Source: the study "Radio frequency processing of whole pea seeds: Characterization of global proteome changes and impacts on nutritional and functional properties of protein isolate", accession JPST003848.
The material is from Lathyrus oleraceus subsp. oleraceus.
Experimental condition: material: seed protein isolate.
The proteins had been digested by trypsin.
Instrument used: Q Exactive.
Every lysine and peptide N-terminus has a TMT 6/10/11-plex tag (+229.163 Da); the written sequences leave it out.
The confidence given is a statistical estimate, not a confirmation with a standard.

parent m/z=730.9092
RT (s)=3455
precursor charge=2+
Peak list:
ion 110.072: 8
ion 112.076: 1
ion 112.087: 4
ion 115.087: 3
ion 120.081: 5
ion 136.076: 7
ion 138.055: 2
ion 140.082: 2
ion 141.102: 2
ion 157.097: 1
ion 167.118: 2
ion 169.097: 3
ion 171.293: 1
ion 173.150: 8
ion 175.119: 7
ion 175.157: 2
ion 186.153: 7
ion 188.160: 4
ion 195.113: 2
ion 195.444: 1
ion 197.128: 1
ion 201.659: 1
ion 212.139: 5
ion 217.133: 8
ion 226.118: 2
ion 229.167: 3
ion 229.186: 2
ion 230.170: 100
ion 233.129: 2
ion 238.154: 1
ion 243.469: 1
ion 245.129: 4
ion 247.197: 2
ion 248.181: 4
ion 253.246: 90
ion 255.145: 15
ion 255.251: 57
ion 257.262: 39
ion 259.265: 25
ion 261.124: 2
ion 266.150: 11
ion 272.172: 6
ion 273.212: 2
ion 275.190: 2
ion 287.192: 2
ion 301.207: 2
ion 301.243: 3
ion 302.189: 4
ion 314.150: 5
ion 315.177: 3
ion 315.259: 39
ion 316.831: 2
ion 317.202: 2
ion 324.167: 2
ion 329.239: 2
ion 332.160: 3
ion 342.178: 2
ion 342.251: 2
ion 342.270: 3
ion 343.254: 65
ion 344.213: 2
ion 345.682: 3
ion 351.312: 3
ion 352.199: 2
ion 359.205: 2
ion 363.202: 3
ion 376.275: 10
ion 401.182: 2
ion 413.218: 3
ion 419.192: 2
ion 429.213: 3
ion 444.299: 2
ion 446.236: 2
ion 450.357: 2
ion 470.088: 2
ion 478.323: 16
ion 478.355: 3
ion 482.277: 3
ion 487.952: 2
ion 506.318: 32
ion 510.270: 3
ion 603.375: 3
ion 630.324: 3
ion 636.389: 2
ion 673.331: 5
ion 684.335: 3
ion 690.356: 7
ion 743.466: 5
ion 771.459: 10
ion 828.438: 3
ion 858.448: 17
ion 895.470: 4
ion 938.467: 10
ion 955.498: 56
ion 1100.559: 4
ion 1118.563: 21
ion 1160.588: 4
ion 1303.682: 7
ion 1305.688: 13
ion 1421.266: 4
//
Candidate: LYPPAPFSSPR
Confidence: near certain
Lower-ranked matches: none close
Precursor error: +0.8 ppm
Bonds covered: 8 of 10
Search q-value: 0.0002
Peaks accounted for: 112.09 (Imm-R-NH3), 120.08 (Imm-F), 136.08 (Imm-Y), 175.12 (y1+), 230.17 (cleaved tag), 255.15 (y2-NH3+), 266.15 (internal PPA), 272.17 (y2+), 314.15 (internal PFS-H2O), 315.26 (a1+), 332.16 (internal PFS), 342.18 (y3-NH3+), 343.25 (b1+), 345.68 (y6++), 359.21 (y3+), 363.20 (internal PPAP), 413.22 (internal PAPF), 419.19 (internal PFSS), 429.21 (y4-NH3+), 446.24 (y4+), 478.32 (a2+), 506.32 (b2+), 510.27 (internal PPAPF), 603.38 (b3+), 673.33 (y6-NH3+), 690.36 (y6+), 743.47 (a5+), 771.46 (b5+), 858.45 (y8+), 938.47 (y9-NH3+), 955.50 (y9+), 1100.56 (y10-H2O+), 1118.56 (y10+)